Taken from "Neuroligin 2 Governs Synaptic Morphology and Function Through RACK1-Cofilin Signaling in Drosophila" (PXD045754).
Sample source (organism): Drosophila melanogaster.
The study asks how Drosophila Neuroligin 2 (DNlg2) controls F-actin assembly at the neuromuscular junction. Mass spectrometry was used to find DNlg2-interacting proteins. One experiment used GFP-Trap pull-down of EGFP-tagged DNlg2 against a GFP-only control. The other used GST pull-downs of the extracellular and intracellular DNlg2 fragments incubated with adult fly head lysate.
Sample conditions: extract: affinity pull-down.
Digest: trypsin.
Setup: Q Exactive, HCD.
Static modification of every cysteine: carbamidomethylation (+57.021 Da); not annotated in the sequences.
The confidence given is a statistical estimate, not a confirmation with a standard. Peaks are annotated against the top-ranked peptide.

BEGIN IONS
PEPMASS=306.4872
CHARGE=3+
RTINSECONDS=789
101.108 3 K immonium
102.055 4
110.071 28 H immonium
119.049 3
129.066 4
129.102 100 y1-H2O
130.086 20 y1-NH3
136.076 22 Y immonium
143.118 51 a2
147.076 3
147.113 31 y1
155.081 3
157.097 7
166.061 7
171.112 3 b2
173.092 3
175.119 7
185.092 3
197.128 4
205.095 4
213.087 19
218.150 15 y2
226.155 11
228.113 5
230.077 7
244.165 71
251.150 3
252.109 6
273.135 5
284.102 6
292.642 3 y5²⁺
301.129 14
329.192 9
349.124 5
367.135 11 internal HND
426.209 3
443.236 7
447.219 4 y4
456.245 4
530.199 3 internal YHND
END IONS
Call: GIYHNDAK (confidence 99%)
Mods: none
Precursor error: -0.6 ppm
Share of listed intensity explained: 56%
Cleavages seen: 5 of 7
Protein: Arginine kinase 1 (Argk1, P48610)
Location: 209-216
Order taken from the database: G1-I2, N5-D6